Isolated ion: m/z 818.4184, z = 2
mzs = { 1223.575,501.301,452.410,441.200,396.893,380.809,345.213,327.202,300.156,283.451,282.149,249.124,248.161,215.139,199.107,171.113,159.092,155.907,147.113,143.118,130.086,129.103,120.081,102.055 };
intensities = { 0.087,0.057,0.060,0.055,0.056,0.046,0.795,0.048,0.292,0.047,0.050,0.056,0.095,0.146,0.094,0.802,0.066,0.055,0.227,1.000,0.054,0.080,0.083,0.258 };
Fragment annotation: 147.11 = y1 +K | 248.16 = y2 +T | 345.21 = y3 +P | 501.30 = y5 +GV | 171.11 = b2 +GL | 300.16 = b3 +E | 129.10 = y1-H2O | 130.09 = y1-NH3 | 327.20 = y3-H2O | 282.15 = b3-H2O | 143.12 = a2 | 199.11 = PT internal | 249.12 = TF internal | 102.06 = E immonium | 120.08 = F immonium
Putative IDs:
- GLEIDTFMLDGVPTK	99%
Mods: none
Theoretical neutral mass: 1634.8226 Da
Stretches of unproven order: G1-L2, I4-D10, G11-V12

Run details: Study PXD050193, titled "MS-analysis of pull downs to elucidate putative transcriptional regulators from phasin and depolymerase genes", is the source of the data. Derived from Cupriavidus necator H16. Sample conditions: strain: Re2058/pCB113 (derived from H16); material: promoter pull-down eluate from crude protein extract; medium: mineral salts medium with canola oil and urea; treatment: promoter DNA pull-down. Proteins were subjected to digestion with trypsin. Acquired on Q Exactive HF. Peaks come from MaxQuant's processed lists, in which most multiply charged fragments are given as 1+.